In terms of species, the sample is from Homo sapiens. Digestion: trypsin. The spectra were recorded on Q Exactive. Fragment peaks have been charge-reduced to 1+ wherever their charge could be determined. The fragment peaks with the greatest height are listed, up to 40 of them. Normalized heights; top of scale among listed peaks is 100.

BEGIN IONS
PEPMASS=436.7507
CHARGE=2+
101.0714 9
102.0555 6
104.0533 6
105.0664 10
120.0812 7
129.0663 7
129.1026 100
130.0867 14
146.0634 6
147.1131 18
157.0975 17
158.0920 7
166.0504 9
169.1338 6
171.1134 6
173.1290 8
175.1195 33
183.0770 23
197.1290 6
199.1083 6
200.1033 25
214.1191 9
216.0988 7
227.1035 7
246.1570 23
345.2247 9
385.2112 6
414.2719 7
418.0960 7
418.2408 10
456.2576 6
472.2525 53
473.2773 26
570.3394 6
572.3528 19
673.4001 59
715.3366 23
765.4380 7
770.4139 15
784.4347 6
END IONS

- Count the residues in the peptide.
  Peptide length = 8 residues.

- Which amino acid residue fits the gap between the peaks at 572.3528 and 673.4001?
  The interval measures 101.0473 and matches threonine (T), residue mass 101.0477.

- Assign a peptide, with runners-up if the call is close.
  AQTVQAVR
Conf.: very strong

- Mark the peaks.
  {"175.12": "y1", "345.22": "y3", "572.35": "y5", "673.40": "y6", "200.10": "b2", "158.09": "y1-NH3", "456.26": "y4-NH3", "784.43": "y7-NH3", "183.08": "b2-NH3", "101.07": "imm Q"}

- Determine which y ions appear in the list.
  y1, y3, y5 and y6.